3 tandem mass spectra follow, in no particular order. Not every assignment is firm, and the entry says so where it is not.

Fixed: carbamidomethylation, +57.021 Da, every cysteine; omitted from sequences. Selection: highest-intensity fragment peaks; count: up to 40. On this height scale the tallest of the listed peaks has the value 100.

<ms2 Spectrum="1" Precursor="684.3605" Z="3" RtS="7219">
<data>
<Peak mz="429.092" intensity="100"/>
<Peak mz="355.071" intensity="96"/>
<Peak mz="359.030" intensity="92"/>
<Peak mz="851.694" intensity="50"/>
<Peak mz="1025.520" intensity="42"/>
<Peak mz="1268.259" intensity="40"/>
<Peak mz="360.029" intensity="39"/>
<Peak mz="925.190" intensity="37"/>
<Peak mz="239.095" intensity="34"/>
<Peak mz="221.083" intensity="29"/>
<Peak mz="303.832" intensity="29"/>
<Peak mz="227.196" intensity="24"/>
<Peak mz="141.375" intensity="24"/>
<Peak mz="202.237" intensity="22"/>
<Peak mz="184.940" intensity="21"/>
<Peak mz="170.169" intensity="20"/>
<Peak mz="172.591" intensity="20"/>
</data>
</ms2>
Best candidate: no confident match

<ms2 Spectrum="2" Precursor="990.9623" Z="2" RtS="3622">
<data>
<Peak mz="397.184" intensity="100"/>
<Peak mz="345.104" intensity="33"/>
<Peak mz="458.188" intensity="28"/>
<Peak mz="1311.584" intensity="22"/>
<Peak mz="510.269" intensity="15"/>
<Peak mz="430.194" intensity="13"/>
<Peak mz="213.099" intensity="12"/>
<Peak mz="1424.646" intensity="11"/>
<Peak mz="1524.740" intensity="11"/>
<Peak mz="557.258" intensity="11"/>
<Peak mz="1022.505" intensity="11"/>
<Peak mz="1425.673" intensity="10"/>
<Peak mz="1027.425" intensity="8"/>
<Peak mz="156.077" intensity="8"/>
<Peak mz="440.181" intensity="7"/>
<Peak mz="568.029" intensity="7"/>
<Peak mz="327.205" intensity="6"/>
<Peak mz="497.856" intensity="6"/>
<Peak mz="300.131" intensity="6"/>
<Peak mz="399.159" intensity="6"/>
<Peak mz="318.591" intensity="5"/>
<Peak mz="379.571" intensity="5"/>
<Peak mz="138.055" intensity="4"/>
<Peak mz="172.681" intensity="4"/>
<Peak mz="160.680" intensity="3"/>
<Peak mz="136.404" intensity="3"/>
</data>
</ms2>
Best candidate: DDGGIVICEAQNQALPSGH
Confidence: 99%
Fragment ions: 156.077 [y1], 213.099 [y2], 300.131 [y3], 327.205 [internal GGIV], 345.104 [b4], 397.184 [y4], 430.194 [a5], 440.181 [b5-H2O], 458.188 [b5], 510.269 [y5], 557.258 [b6], 1022.505 [y10], 1311.584 [y12], 1424.646 [y13]

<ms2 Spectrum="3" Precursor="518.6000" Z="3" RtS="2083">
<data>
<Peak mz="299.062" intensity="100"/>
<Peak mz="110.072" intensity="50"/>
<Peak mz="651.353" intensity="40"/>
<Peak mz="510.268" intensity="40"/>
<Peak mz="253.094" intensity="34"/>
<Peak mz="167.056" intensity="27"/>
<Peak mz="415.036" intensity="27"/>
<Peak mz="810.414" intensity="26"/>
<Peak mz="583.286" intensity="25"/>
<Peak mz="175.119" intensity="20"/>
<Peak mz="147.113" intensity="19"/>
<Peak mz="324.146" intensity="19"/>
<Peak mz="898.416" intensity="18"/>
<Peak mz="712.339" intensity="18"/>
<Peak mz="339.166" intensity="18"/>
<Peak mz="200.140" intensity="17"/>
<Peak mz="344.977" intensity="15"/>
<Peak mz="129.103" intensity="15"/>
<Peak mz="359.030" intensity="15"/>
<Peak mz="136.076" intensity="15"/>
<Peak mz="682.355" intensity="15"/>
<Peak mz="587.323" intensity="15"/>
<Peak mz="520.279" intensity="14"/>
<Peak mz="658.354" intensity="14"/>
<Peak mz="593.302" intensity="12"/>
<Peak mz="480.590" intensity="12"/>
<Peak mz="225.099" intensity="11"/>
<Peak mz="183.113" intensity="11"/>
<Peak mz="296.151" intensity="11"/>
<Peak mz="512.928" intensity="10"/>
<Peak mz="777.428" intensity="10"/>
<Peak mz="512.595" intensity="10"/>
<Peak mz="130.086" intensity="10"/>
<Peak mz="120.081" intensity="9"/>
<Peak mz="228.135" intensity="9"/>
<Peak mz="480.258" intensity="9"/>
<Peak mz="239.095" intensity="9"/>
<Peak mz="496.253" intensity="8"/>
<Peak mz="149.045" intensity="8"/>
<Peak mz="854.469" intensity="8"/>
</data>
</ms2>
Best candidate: N[Deamidated]HQYRPVPTLGDR
Confidence: 75%
Other candidates: something unlisted, 25%
Fragment ions: 110.072 [imm H], 136.076 [imm Y], 175.119 [y1], 225.099 [a2], 253.094 [b2], 480.258 [y12^3], 480.590 [y12^3 iso1], 512.595 [parent-H2O^3], 512.928 [parent-NH3^3], 587.323 [y10^2], 651.353 [y11^2], 658.354 [y6], 854.469 [y8]

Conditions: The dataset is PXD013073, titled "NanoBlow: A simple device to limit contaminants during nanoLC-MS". Organism of origin: Mus musculus. Whole mouse brain lysed in SDC, reduced/alkylated, trypsin digested, HLB-SPE cleanup; Easy-nLC 1000 with 7 cm C18-AQ column, 12 or 120 min gradients, Q Exactive positive mode, top-15 DDA HCD. Recorded for this sample: material: brain tryptic digest; dose: 100 ng peptide injected. For digestion, trypsin was used. Spectra were recorded on Q Exactive using HCD fragmentation.